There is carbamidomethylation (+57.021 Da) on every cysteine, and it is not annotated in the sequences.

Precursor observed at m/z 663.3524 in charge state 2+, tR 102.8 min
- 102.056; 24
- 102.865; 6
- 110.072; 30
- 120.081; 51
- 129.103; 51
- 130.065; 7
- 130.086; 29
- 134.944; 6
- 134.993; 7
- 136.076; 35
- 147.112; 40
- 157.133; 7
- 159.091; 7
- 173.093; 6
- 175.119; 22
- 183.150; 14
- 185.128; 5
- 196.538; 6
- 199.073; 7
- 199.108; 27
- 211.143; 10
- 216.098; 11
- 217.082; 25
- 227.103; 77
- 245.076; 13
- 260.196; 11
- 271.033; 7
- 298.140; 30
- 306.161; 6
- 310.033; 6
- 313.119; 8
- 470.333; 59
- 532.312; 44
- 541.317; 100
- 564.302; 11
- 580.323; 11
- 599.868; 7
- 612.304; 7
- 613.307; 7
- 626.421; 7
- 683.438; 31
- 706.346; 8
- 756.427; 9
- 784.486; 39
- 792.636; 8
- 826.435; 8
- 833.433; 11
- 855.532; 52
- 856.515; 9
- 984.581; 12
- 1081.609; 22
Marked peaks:
y1 +K	147.11
y2 +L	260.20
y4 +PI	470.33
y6 +GV	626.42
y7 +G	683.44
y8 +T	784.49
y9 +A	855.53
y10 +E	984.58
y11 +P	1081.61
y11 2+	541.32
b2 +DE	245.08
y1-H2O	129.10
y1-NH3	130.09
y11-H2O 2+	532.31
a2	217.08
int. AT	173.09
int. PI-CO	183.15
int. EP-CO	199.11
int. PI	211.14
int. TGG	216.10
int. EP	227.10
int. PEA	298.14
E immonium	102.06
First choice: DEPEATGGVPILK (firm)
PTMs: none
Chemical formula: C58H96N14O21
Calculated mass: 1324.6874 Da
Precursor mass error: +2.1 ppm
Matched intensity: 70%
Source protein: Neural cell adhesion molecule 1 (Ncam1, P13595)
Location: 521-533
Species: Mus musculus
Precursor neutral mass: 1324.690 Da
Residues whose order the peaks leave open: D1-E2, G8-V9, P10-I11

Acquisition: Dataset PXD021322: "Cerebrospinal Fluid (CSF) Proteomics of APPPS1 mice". Taxon: Mus musculus. Recorded for this sample: material: cerebrospinal fluid; time: adult. Enzyme used for proteolysis: trypsin. Fragmentation was carried out by HCD, with Q Exactive as the instrument.